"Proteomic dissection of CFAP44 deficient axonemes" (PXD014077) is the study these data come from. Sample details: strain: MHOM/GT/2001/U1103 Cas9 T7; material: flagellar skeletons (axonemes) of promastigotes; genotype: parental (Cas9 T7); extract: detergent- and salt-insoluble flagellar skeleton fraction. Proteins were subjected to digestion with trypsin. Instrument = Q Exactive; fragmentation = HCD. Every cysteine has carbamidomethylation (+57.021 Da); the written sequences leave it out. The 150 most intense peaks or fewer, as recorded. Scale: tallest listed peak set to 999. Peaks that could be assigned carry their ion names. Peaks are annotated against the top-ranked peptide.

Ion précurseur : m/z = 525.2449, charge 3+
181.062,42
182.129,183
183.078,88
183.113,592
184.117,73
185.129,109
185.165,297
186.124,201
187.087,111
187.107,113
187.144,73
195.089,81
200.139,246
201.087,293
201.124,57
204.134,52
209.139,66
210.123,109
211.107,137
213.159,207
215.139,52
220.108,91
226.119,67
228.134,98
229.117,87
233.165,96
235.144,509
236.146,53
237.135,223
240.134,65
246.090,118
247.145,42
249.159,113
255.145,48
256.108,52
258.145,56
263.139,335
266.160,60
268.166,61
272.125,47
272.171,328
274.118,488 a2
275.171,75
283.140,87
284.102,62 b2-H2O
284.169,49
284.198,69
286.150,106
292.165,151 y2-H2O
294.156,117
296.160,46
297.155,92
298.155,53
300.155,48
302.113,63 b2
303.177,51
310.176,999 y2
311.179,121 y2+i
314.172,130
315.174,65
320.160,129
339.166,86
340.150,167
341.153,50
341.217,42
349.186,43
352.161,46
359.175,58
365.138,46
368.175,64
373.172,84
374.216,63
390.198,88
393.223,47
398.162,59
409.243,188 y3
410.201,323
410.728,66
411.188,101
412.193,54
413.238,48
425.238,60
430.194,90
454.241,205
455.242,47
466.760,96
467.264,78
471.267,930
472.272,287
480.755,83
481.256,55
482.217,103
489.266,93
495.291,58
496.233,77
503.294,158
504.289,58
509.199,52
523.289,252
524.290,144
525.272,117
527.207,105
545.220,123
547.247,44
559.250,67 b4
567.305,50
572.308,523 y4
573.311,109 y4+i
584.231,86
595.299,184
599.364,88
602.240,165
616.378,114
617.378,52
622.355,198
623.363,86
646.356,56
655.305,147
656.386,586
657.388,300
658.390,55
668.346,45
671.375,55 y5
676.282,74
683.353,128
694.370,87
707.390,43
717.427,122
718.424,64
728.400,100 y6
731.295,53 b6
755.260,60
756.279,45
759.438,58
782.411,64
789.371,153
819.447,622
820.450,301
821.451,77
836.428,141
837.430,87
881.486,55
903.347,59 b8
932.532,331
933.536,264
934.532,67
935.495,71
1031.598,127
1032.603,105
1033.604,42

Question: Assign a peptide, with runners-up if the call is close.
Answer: DWKEDGDGVYVYK - 99%
Apparently also in the isolation window: VHMNLVVVGHVDAGK/3 at m/z 525.62, with y2 204.134 | b2 237.135 | y3 275.171 | b3 368.175 | y4 390.198 | b4 482.217 | y5 489.266 | b5 595.299 | b6 694.370 | y8 782.411 | y9 881.486